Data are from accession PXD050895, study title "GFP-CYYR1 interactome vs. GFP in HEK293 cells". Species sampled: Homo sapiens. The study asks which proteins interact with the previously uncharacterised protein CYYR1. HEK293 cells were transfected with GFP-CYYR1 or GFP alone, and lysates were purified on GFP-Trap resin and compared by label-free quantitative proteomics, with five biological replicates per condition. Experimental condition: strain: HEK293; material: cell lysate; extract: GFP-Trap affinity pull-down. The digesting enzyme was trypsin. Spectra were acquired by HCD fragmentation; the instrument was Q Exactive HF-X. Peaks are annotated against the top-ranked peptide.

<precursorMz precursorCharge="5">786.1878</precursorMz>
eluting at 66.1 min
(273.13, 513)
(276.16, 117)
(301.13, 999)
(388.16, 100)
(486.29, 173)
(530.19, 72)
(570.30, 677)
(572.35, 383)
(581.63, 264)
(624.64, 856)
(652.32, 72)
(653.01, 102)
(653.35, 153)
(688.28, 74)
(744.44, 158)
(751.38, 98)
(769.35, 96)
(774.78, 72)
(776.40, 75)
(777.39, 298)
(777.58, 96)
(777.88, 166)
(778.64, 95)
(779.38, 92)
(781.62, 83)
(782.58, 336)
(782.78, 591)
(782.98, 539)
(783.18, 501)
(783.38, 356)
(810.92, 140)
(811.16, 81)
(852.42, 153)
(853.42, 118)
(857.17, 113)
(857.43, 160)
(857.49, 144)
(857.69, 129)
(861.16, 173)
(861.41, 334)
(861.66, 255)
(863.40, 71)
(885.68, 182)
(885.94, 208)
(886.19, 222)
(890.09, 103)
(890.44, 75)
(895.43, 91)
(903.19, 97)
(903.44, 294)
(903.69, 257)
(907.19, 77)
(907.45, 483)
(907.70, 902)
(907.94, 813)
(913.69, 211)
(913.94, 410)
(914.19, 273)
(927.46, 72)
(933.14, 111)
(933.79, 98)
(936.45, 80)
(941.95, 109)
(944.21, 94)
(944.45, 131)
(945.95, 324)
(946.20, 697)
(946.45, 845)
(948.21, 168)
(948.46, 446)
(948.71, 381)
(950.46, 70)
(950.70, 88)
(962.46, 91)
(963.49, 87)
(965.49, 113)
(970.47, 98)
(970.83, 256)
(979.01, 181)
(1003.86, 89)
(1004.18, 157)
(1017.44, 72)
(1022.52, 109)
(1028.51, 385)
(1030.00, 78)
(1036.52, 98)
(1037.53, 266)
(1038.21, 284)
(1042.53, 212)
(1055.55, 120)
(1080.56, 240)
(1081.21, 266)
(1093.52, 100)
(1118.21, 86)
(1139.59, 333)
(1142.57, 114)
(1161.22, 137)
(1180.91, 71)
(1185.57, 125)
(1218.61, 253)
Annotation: 276.16 is y2 +EK, 486.29 is y4 +PL, 581.63 is y15^3, 936.45 is y16^2 +E, 624.64 is y16^3, 895.43 is y23^3, 933.14 is y24^3 +I, 970.83 is y25^3 +L, 1003.86 is y26^3 +V, 1037.53 is y27^3 +T, 1080.56 is y28^3 +E, 1142.57 is y29^3 +W, 301.13 is b2 +HY, 388.16 is b3 +S, 688.28 is b5 +NW, 1017.44 is b8 +ETV, 1028.51 is b17^2, 927.46 is y16-18^2, 273.13 is a2, 782.58 is precursor-18^5, 782.78 is precursor-17^5, 782.98 is precursor-17^5 iso1, 783.18 is precursor-17^5 iso2, 783.38 is precursor-17^5 iso3
Candidates:
1) HYSNWETVLILEELRGDEGTRSQRPEESEPLEK	90%
Mods: none | Formula: C169H264N48O60 | Monoisotopic mass: 3925.9082 Da | Error: -1.4 ppm | Protein match: 5'-nucleotidase domain-containing protein 1 (NT5DC1, Q5TFE4) | Taxon: Homo sapiens | Residues the ladder does not order: H1-Y2, L11-D17, G19-E29, P30-L31, E32-K33